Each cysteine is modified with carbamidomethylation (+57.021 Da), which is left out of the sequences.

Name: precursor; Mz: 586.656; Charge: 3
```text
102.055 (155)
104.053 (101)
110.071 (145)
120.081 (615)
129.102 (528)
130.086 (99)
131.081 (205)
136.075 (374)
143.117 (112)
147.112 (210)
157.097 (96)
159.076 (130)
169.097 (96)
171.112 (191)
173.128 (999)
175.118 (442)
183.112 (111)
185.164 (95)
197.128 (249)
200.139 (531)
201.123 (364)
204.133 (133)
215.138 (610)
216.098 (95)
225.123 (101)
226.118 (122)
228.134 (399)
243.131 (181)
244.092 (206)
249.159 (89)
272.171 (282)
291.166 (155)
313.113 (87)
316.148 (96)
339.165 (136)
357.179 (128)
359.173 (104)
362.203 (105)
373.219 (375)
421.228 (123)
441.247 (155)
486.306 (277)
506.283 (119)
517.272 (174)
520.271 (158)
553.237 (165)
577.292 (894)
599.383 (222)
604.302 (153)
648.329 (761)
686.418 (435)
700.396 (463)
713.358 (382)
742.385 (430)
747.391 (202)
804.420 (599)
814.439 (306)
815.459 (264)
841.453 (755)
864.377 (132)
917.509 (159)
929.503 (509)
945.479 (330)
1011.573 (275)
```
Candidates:
- SANKPPFVIGVAGGTASGK (near certain)
Modifications: none; Theoretical neutral mass: 1756.9472 Da; Bond coverage: 12 of 18; Precursor neutral mass: 1756.946 Da
Peaks accounted for: 147.112 = y1; 204.133 = y2; 291.166 = y3; 362.203 = y4; 520.271 = y6; 577.292 = y7; 648.329 = y8; 747.391 = y9; 804.420 = y10; 917.509 = y11; 159.076 = b2; 742.385 = b7; 841.453 = b8; 421.228 = b8^2; 506.283 = b10^2; 129.102 = y1-H2O; 130.086 = y1-NH3; 131.081 = a2; 216.098 = int(GGT); 228.134 = int(GVA); 441.247 = int(PPFV); 120.081 = imm. F

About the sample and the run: The sample under study is from Marchantia polymorpha. Recorded for this sample: run type: fraction series; material: thallus with rhizoids; pooled conditions: Tak-1, Tak-2, Mpfer-1, Mpmri-1; extract: strong cation exchange fractionation; fraction: SCX fraction 8. Proteolysis was carried out with trypsin. Spectra from Q Exactive Plus, fragmentation method HCD.